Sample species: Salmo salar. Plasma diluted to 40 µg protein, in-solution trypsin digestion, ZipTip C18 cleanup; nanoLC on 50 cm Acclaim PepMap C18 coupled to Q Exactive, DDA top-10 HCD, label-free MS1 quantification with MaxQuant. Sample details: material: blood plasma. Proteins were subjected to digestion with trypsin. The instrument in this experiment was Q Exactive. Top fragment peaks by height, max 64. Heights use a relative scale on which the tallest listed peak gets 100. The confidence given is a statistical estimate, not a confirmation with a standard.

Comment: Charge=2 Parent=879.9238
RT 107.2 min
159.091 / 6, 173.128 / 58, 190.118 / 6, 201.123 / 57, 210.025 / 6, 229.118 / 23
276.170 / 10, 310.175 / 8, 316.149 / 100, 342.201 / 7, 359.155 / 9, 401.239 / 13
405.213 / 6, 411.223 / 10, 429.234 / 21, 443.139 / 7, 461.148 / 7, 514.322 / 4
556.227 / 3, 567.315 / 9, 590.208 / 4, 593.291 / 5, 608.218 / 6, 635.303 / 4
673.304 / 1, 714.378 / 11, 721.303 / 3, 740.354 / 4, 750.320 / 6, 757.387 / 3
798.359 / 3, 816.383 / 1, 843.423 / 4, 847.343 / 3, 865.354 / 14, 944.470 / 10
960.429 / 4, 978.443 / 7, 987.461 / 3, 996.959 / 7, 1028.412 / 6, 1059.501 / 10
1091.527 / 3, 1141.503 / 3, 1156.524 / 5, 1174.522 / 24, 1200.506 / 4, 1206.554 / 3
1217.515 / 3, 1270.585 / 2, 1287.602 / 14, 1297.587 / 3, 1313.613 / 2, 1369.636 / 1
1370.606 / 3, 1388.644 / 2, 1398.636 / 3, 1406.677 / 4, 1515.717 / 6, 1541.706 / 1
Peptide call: unknown